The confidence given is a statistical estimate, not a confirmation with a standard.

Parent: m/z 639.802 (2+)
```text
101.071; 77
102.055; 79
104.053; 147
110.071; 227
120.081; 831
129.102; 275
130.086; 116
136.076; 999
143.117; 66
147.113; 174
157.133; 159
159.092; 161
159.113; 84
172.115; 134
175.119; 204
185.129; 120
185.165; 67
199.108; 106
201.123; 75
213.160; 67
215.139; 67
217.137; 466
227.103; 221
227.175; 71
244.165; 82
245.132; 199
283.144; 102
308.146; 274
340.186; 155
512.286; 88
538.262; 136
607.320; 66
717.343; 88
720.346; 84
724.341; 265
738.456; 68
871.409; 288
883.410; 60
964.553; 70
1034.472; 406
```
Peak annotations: 175.119 [y1 +R], 538.262 [y4 +FSE], 724.341 [y5 +W], 871.409 [y6 +F], 1034.472 [y7 +Y], 245.132 [b2 +ML], 217.137 [a2], 102.055 [E immonium], 104.053 [M immonium], 120.081 [F immonium], 136.076 [Y immonium], 159.092 [W immonium]
Match: MLYFWFSER (prob. 0.99)
Mods: none
Elemental formula: C63H83N13O14S
Calculated mass: 1277.5903 Da
Explained intensity: 56%
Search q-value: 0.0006
Protein: Cholesteryl ester transfer protein (CETP, P11597)

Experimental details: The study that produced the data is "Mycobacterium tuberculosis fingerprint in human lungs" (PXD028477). Species in the dataset: Homo sapiens and Mycobacterium tuberculosis H37Rv. Sample conditions: material: exhaled breath condensate; extract: total protein, trypsin digest. Digest: trypsin. MS instrument: Q Exactive HF-X.